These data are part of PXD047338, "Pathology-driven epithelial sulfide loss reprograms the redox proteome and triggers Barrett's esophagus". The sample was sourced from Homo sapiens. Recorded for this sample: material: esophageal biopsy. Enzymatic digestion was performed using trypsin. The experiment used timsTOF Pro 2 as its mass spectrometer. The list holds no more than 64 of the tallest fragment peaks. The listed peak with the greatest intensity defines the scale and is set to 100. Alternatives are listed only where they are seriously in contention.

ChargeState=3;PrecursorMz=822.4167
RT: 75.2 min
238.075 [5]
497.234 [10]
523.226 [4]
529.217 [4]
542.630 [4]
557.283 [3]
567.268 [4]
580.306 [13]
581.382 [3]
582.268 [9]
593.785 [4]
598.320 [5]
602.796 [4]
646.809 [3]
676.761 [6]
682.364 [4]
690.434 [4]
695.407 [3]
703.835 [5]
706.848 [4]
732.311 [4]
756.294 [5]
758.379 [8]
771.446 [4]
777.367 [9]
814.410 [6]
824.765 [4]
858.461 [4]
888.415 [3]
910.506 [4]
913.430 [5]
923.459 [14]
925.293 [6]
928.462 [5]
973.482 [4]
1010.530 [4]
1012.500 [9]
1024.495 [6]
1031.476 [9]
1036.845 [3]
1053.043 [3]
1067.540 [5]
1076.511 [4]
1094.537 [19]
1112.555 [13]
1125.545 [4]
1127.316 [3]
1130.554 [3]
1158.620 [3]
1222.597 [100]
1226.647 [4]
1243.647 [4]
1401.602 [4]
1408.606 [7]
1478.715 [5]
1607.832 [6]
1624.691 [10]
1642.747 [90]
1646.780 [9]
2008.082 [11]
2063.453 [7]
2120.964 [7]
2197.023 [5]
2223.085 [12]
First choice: ATSGPAIASTATTLPTTTSQLM[Oxidation]AEK - probable
PTMs: oxidation on M22 | Molecular formula: C103H177N27O40S | Calculated monoisotopic mass: 2464.2367 Da | Share of listed intensity explained: 31% | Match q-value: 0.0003 | Protein match: Uncharacterized protein C6orf132 (C6orf132, Q5T0Z8) | Species: Homo sapiens | Observed mass: 2464.228 Da | Order not shown by the fragments: A1-I7, A8-A11, T18-K25
Labelled peaks:
238.075 [5] <n/a>
497.234 [10] <n/a>
523.226 [4] <n/a>
529.217 [4] <n/a>
542.630 [4] <n/a>
557.283 [3] <n/a>
567.268 [4] <n/a>
580.306 [13] <b7-18>
581.382 [3] <n/a>
582.268 [9] <n/a>
593.785 [4] <n/a>
598.320 [5] <b7>
602.796 [4] <y11-18(2+)>
646.809 [3] <n/a>
676.761 [6] <n/a>
682.364 [4] <n/a>
690.434 [4] <n/a>
695.407 [3] <n/a>
703.835 [5] <n/a>
706.848 [4] <n/a>
732.311 [4] <n/a>
756.294 [5] <n/a>
758.379 [8] <n/a>
771.446 [4] <n/a>
777.367 [9] <n/a>
814.410 [6] <n/a>
824.765 [4] <n/a>
858.461 [4] <n/a>
888.415 [3] <n/a>
910.506 [4] <n/a>
913.430 [5] <n/a>
923.459 [14] <y8>
925.293 [6] <n/a>
928.462 [5] <b11>
973.482 [4] <n/a>
1010.530 [4] <n/a>
1012.500 [9] <n/a>
1024.495 [6] <y9>
1031.476 [9] <n/a>
1036.845 [3] <n/a>
1053.043 [3] <n/a>
1067.540 [5] <n/a>
1076.511 [4] <n/a>
1094.537 [19] <n/a>
1112.555 [13] <b13-18>
1125.545 [4] <y10>
1127.316 [3] <n/a>
1130.554 [3] <b13>
1158.620 [3] <n/a>
1222.597 [100] <y11>
1226.647 [4] <n/a>
1243.647 [4] <b14>
1401.602 [4] <n/a>
1408.606 [7] <n/a>
1478.715 [5] <n/a>
1607.832 [6] <n/a>
1624.691 [10] <n/a>
1642.747 [90] <n/a>
1646.780 [9] <n/a>
2008.082 [11] <n/a>
2063.453 [7] <n/a>
2120.964 [7] <n/a>
2197.023 [5] <n/a>
2223.085 [12] <n/a>